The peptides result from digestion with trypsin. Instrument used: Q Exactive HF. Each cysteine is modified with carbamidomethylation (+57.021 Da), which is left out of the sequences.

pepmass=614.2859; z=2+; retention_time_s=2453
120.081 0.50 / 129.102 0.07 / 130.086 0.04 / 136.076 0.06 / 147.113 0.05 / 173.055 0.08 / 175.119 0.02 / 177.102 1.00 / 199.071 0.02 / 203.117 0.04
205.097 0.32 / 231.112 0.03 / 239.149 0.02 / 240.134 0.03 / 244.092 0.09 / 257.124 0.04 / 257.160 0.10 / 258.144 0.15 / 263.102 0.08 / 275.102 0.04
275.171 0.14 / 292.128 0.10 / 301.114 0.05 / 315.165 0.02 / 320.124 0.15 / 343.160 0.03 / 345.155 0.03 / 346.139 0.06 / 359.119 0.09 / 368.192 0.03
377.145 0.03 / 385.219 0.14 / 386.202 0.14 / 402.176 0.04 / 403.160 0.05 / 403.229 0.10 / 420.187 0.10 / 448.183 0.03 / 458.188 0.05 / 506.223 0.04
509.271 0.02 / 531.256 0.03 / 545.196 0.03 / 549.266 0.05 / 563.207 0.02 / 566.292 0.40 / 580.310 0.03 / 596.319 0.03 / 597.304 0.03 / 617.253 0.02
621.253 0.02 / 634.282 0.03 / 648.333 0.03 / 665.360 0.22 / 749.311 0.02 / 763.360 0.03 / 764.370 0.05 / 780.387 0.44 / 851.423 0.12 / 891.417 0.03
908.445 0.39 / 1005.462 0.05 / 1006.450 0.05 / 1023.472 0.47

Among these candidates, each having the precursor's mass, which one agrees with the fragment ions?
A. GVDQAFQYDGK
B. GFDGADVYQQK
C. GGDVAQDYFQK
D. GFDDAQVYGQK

B
Matched ions (b and y): 1 for A, 14 for B, 2 for C and 6 for D.

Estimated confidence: 0.99
Fragment annotation: 147.11 y(1), 275.17 y(2), 403.23 y(3), 566.29 y(4), 665.36 y(5), 780.39 y(6), 851.42 y(7), 908.45 y(8), 1023.47 y(9), 205.10 b(2), 320.12 b(3), 377.15 b(4), 448.18 b(5), 563.21 b(6), 129.10 y(1)-H2O, 130.09 y(1)-NH3, 257.16 y(2)-H2O, 258.14 y(2)-NH3, 385.22 y(3)-H2O, 386.20 y(3)-NH3, 549.27 y(4)-NH3, 648.33 y(5)-NH3, 763.36 y(6)-NH3, 891.42 y(8)-NH3, 1005.46 y(9)-H2O, 1006.45 y(9)-NH3, 545.20 b(6)-H2O, 177.10 a(2), 292.13 a(3), 420.19 a(5), 173.06 internal-DG, 244.09 internal-DGA, 257.12 internal-QQ, 263.10 internal-FD, 343.16 internal-GADV, 359.12 internal-DGAD, 506.22 internal-DVYQ, 120.08 F immonium, 136.08 Y immonium